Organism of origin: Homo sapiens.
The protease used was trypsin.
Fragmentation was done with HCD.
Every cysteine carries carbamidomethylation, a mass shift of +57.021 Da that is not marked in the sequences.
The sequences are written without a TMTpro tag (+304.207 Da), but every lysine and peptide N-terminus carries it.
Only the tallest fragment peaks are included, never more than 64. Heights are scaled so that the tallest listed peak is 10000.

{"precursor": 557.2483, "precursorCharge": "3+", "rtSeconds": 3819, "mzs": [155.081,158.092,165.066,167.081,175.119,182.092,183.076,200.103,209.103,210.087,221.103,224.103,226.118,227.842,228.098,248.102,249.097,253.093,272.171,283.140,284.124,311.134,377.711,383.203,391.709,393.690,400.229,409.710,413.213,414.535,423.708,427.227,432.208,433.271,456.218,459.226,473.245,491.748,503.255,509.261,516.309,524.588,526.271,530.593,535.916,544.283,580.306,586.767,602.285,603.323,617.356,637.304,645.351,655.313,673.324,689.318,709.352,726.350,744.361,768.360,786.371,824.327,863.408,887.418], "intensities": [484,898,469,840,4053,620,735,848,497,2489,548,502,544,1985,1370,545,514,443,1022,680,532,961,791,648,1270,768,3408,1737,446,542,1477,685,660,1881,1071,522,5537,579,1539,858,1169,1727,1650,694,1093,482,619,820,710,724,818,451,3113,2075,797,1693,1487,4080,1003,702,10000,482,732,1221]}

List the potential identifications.
GAM[Oxidation]EHAEGS[Phospho]PQR
Estimated probability: 0.99

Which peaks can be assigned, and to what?
y1-17 (158.092) | y1 (175.119) | y3-17 (383.203) | y3 (400.229) | b5^2 (423.708) | y8-98^2 (432.208) | b2 (433.271) | b6^2 (459.226) | b3-64 (516.309) | prec-98^3 (524.588) | y5-98 (526.271) | prec-64^3 (535.916) | b3 (580.306) | b9-98^2 (586.767) | b4-64 (645.351) | y6-98 (655.313) | b4 (709.352) | y7-98 (726.350) | y7 (824.327) | y8-98 (863.408)